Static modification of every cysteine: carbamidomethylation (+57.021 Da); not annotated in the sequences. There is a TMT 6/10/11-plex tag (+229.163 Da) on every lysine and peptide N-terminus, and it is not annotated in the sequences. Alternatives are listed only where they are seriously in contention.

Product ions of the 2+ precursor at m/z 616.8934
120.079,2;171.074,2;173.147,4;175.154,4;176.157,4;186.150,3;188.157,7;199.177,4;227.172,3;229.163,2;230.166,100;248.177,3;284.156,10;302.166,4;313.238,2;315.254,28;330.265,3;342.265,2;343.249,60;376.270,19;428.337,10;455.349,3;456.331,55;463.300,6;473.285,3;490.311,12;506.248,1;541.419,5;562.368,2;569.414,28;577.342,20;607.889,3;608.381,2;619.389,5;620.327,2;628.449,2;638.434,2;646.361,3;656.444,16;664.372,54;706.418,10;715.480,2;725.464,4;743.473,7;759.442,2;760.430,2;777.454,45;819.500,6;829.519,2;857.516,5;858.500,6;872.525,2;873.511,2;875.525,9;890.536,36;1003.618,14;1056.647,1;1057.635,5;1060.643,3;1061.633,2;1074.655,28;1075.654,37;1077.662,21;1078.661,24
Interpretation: LIISSNK
Reliability: 50%
Other possibilities: LILSSNK, probability 50%
Leucine and isoleucine cannot be told apart here.
Precursor neutral mass: 1231.772 Da
Annotation (top candidate):
ion	m/z
intact tag	230.166
b1	343.249
b2	456.331
y4	664.372
y5	777.454
y6	890.536
b3	569.414
a1	315.254
y3	577.342
y1	376.270
b4	656.444
y2	490.311
a2	428.337
b5	743.473
b6	857.516
a3	541.419
int. II-CO	199.177
b5-H2O	725.464
int. II	227.172
y2-NH3	473.285
prec-H2O(2+)	607.889
y4-H2O	646.361
b4-H2O	638.434
a5	715.480
prec-NH3(2+)	608.381
y6-H2O	872.525
y6-NH3	873.511
a4	628.449
y5-H2O	759.442
y5-NH3	760.430
a6	829.519

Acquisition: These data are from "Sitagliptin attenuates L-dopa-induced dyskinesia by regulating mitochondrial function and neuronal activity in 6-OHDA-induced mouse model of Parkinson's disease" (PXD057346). Source organism: Mus musculus. Recorded for this sample: run type: fraction series; material: striatum; mixed conditions: vehicle + L-dopa and sitagliptin + L-dopa; fraction: fraction 01. Digestion: trypsin. Fragmentation was carried out by HCD, with Orbitrap Exploris 240 as the instrument.